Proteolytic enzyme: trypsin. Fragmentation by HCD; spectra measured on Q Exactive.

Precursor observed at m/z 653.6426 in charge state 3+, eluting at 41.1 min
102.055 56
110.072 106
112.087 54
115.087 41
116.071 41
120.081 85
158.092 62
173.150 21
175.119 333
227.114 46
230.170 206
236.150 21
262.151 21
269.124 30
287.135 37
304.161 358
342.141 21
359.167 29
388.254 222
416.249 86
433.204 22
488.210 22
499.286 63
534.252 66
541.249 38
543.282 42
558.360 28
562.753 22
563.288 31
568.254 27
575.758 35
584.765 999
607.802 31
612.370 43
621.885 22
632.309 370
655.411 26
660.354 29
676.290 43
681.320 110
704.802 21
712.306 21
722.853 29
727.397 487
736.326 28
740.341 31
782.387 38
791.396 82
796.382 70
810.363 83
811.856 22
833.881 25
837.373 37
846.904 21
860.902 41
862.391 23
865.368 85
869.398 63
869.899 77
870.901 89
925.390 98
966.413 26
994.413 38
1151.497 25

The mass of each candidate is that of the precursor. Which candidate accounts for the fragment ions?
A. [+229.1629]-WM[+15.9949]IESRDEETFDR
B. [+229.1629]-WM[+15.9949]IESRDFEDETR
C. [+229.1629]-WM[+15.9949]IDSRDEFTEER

C fits best. Count the b and y ions that match: 4 for A, 4 for B and 12 for C.

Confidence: 0.99
Ions assigned:
mz,ion
175.119,y1
304.161,y2
433.204,y3
534.252,y4
681.320,y5
810.363,y6
925.390,y7
541.249,y8^2
584.765,y9^2
416.249,b1
563.288,b2
791.396,b4
158.092,y1-NH3
287.135,y2-NH3
1151.497,y9-NH3
575.758,y9-H2O^2
499.286,b2-CH4SO
612.370,b3-CH4SO
727.397,b4-CH4SO
388.254,a1
632.309,precursor-CH4SO^3
359.167,internal-DSR
488.210,internal-SRDE
102.055,imm(E)
112.087,imm(R-NH3)
120.081,imm(F)
230.170,intact tag